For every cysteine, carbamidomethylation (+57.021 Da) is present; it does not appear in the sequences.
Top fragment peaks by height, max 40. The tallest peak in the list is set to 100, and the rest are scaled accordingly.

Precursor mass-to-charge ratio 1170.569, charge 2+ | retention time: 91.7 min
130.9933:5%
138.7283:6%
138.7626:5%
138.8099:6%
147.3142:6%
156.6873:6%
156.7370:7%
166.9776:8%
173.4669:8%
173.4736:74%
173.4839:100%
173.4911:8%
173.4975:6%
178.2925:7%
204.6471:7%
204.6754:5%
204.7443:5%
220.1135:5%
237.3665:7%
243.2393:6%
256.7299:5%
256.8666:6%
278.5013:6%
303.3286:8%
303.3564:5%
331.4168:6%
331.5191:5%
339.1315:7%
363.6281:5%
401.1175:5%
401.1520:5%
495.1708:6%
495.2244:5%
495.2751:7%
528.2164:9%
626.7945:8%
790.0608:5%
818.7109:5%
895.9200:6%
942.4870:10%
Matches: {"[Gln->pyro-Glu]-QGDMILSGEGADIKPGNALPMSR": "60%"}
Peak assignments:
y9	942.4870
b5	528.2164

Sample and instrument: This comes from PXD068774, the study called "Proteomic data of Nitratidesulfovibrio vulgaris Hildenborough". The specimen is from Nitratidesulfovibrio vulgaris str. Hildenborough. The study examines how the sulfonamide antibiotic sulfamethoxazole (SMX) affects the physiology and proteome of the sulfate-reducing bacterium Nitratidesulfovibrio vulgaris Hildenborough, which transforms SMX anaerobically. Triplicate cultures grown on hydrogen plus acetate with sulfate, with or without 100 µM SMX, and SMX cultures grown with lactate and sulfate were harvested in stationary phase for label-free shotgun proteomics. The sample: strain: Hildenborough DSM 644; material: whole cell pellet; treatment: no sulfamethoxazole; dose: 0 µM; medium: hydrogen, acetate, sulfate; time: day 31, late stationary phase; extract: tryptic digest of crude extract. Digestion was done with trypsin. Tandem mass spectra were obtained on Orbitrap Fusion by means of HCD fragmentation.